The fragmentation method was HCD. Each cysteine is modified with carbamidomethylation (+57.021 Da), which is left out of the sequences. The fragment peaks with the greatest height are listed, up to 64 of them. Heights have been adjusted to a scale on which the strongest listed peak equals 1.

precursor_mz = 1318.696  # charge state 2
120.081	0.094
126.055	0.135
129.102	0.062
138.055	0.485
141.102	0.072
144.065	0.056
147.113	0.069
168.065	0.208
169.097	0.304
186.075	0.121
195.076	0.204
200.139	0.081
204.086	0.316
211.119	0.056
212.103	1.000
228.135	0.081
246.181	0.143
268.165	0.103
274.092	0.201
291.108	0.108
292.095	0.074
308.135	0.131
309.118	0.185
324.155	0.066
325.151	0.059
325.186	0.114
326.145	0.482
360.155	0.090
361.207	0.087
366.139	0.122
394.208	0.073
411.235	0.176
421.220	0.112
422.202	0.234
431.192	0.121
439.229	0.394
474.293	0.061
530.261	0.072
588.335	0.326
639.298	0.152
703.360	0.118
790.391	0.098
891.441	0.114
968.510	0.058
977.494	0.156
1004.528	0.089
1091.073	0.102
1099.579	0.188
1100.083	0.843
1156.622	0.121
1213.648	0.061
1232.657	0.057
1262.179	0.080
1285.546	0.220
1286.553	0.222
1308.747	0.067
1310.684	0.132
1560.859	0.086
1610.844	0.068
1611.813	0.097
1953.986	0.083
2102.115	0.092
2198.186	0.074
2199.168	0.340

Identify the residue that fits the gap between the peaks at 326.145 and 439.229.
The interval measures 113.084 and matches leucine or isoleucine (L/I), residue mass 113.084.

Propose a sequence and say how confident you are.
NPNLPPETVDSLKNILTSN[Deamidated]NIDVK
Certainty: 0.95

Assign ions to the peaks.
m/z 129.102: y1-H2O+
m/z 147.113: y1+
m/z 195.076: b2-NH3+
m/z 200.139: internal NL-CO
m/z 212.103: b2+
m/z 228.135: internal NL
m/z 246.181: y2+
m/z 308.135: b3-H2O+
m/z 309.118: b3-NH3+
m/z 324.155: internal PPE
m/z 325.186: internal PNL
m/z 326.145: b3+
m/z 361.207: y3+
m/z 411.235: a4+
m/z 421.220: b4-H2O+
m/z 422.202: b4-NH3+
m/z 439.229: b4+
m/z 474.293: y4+
m/z 588.335: y5+
m/z 639.298: internal PPETVD
m/z 703.360: y6+
m/z 790.391: y7+
m/z 891.441: y8+
m/z 1004.528: y9+
m/z 1091.073: y20-NH3++
m/z 1099.579: y20++
m/z 1213.648: y11-H2O+

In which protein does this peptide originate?
Apolipoprotein D (APOD, P05090), residues 152 to 175.

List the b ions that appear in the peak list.
b2, b3 and b4.